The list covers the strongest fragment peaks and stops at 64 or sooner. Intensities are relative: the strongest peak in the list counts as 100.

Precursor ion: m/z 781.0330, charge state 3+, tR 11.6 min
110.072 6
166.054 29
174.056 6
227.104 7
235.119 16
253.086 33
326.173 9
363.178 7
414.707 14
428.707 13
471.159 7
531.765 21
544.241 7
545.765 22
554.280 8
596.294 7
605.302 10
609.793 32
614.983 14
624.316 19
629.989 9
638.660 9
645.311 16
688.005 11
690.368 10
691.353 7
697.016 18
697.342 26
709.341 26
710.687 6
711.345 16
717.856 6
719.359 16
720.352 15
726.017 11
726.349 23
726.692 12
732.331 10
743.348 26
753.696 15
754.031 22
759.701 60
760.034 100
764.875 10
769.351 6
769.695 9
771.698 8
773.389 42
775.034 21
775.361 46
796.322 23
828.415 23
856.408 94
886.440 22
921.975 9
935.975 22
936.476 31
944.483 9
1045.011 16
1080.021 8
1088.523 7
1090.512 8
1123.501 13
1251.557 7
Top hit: VYRGENHPHQAQKPEVW(diox)SM(ox) (90%)
Modifications: dioxidation on W17 and oxidation on M19 | Elemental formula: C101H149N31O32S | Error: +2.8 ppm | Matched intensity: 73% | Precursor neutral mass: 2340.077 Da | Stretches of unproven order: V1-E5, P8-H9, P14-E15
Peak annotations: 110.072 = imm. H; 166.054 = y1; 227.104 = internal-PE; 235.119 = internal-HP; 253.086 = y2; 326.173 = internal-PEV; 363.178 = internal-PHQ; 428.707 = b7++; 471.159 = y3; 544.241 = internal-PEVW(diox); 545.765 = b9++; 605.302 = b5; 609.793 = b10++; 645.311 = b11++; 690.368 = internal-PHQAQK; 691.353 = a6; 709.341 = b12++; 711.345 = y12-CH4SO++; 719.359 = b6; 743.348 = y12++; 759.701 = prec-CH4SO+++; 760.034 = prec-CH4SO+++ isotope; 764.875 = b13-NH3++; 773.389 = b13++; 775.034 = prec-H2O+++; 775.361 = prec-NH3+++; 796.322 = y6; 828.415 = a7; 856.408 = b7; 886.440 = b15++; 935.975 = b16++; 936.476 = b16++ isotope; 1045.011 = b17++; 1080.021 = b18-NH3++; 1088.523 = b18++; 1090.512 = b9; 1123.501 = y9; 1251.557 = y10

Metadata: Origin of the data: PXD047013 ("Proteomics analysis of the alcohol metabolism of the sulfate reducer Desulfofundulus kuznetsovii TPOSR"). The sample derives from Desulfofundulus sp. TPOSR. Conditions of this sample: strain: TPOSR (DSM 110707); genome: GCF_011393055.1; material: cells; treatment: lactate (20 mM) as electron donor; time: mid-exponential phase. The sample was digested using trypsin. The measurements used Orbitrap Exploris 480 as the mass spectrometer and HCD for fragmentation.